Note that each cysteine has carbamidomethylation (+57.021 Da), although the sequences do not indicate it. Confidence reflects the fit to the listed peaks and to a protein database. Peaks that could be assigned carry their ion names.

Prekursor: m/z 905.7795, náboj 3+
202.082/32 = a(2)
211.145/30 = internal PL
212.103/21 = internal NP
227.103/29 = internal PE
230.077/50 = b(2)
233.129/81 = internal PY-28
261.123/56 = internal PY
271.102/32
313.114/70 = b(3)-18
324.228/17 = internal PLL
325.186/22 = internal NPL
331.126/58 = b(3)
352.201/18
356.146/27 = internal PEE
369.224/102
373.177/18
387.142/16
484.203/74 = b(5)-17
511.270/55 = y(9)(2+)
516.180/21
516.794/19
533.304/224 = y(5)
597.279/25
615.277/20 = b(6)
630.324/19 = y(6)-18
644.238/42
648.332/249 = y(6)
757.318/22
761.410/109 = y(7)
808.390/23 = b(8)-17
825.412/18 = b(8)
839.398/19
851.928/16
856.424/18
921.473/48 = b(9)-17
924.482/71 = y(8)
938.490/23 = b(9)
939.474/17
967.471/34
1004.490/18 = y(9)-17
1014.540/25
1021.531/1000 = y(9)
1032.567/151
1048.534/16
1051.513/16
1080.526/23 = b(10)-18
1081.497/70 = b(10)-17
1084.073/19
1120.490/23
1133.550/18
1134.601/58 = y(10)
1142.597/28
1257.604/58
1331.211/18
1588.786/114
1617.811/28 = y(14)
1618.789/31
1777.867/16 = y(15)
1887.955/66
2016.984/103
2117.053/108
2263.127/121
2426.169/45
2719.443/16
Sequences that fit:
* DNTLGNPLLCPEEQLPYIN[+0.9840]GSTIR, probability 0.99
Modifications: deamidation on N19
Monoisotopic mass: 2714.3221 Da
Error: -2.0 ppm
Matched intensity: 65%
Measured neutral mass: 2714.317 Da
Order not shown by the fragments: D1-N2, L4-N6, P7-L8, P11-Q14, G20-R24

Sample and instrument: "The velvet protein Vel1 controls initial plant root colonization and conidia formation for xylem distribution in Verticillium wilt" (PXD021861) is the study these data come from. The biological material was derived from Verticillium dahliae JR2. Conditions of this sample: strain: JR2; material: mycelium; medium: potato dextrose medium; time: 72 h growth; extract: GFP-Trap affinity pull-down. The digestion used trypsin. What were the spectra measured on? Q Exactive HF. Processing: isotope clusters collapsed and converted to charge 1; other peaks left as measured.